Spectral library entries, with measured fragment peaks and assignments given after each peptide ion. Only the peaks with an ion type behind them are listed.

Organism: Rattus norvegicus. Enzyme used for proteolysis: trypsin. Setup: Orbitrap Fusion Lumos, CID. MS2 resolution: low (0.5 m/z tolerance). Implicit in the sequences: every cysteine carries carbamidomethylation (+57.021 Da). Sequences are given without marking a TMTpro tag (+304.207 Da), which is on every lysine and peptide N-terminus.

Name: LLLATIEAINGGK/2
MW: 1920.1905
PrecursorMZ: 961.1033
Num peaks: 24
418.38 50 b1
531.45 65 b2
565.45 38 y3
644.50 46 b3
679.46 68 y4
715.55 61 b4
792.52 46 y5
798.60 27 b5-H2O
816.64 67 b5
863.57 82 y6
911.65 70 b6-H2O
912.67 26 b6-H2O 13C
929.60 40 b6
952.27 100 prec-H2O(2+)
992.56 67 y7
1058.71 77 b7
1105.68 37 y8
1129.74 73 b8
1130.69 31 b8 13C
1206.74 66 y9
1242.82 36 b9
1277.77 66 y10
1390.87 34 y11
1503.88 32 y12
Estimated confidence: 0.99

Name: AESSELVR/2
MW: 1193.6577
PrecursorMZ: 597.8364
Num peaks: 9
387.28 49 y3
505.36 36 b2
588.96 100 prec-H2O(2+)
690.38 48 y6
808.45 97 b5
809.52 18 b5 13C
921.52 52 b6
1020.56 53 b7
1021.55 19 b7 13C
Estimated confidence: 0.99